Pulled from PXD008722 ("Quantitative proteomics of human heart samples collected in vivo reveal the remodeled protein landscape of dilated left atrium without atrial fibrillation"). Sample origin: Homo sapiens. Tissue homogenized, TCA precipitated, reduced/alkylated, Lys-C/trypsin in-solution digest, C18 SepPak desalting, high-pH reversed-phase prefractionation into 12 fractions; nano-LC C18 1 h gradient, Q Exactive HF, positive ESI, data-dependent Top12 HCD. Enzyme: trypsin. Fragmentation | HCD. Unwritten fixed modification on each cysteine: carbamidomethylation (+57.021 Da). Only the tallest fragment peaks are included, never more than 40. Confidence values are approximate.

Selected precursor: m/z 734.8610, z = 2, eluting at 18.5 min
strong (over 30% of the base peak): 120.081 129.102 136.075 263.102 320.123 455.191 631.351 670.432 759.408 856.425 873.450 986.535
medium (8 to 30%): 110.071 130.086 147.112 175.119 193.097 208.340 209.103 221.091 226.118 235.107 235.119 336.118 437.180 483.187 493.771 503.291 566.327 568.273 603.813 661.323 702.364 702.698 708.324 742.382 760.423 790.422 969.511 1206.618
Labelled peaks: 147.112 y1, 503.291 y4, 631.351 y6, 759.408 y7, 873.450 y8, 986.535 y9, 493.771 y9^2, 1206.618 y11, 603.813 y11^2, 661.323 y12^2, 263.102 b2, 320.123 b3, 483.187 b4, 129.102 y1-H2O, 130.086 y1-NH3, 742.382 y7-NH3, 856.425 y8-NH3, 969.511 y9-NH3, 235.107 a2, 455.191 a4, 193.097 internal GY-CO, 221.091 internal GY, 336.118 internal DGY, 120.081 Imm-F, 136.075 Imm-Y
Best hit: FDGYLNQGANNKK
Assignment confidence: 99%
Molecular formula: C64H97N19O21
Protein: Long-chain fatty acid transport protein 4 (SLC27A4, Q6P1M0)
Residues: 460-472
Organism: Homo sapiens
Neutral mass: 1467.707 Da
Residues whose order the peaks leave open: G8-A9, N10-K12